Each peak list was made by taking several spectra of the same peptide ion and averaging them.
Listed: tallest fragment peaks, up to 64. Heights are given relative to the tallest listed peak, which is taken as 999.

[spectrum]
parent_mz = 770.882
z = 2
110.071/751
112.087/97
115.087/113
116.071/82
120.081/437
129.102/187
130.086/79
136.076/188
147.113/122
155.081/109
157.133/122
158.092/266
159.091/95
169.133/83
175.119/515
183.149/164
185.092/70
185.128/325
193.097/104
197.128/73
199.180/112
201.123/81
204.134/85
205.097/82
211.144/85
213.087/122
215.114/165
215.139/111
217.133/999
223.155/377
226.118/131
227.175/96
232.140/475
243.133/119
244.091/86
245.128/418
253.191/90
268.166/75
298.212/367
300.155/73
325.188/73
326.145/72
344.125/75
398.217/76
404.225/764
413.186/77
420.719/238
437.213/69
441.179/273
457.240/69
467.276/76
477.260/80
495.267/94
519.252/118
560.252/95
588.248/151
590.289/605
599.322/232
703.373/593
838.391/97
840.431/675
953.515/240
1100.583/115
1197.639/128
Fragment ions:
y1 +R 175.119
y2 +G 232.140
y4 +AT 404.225
y5 +D 519.252
y6 +A 590.289
y7 +I 703.373
y8 +H 840.431
y8++ 420.719
y9 +L 953.515
y9++ 477.260
y10 +F 1100.583
y11 +P 1197.639
y11++ 599.322
b3 +C(+39.99)SL 344.125
b4 +P 441.179
b5 +F 588.248
b7 +LH 838.391
y1-NH3 158.092
y2-NH3 215.114
a4 413.186
a5 560.252
internal IA-CO 157.133
internal LP-CO 183.149
internal IA 185.128
internal SL 201.123
internal LP 211.144
internal PF-CO 217.133
internal PF 245.128
internal IAD 300.155
internal FLH 398.217
internal HIAD 437.213
internal PFLH 495.267
Imm-H 110.071
Imm-R-NH3 112.087
Imm-F 120.081
Peptide call: C(+39.99)SLPFLHIADATGR, 99%
Mods: cyclised carbamidomethylation on C1 | Cleavages seen: 10 of 13 | Residues the ladder does not order: C1-L3, A11-T12

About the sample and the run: The biological source of the sample is Escherichia coli. Ion dissociation was performed by HCD.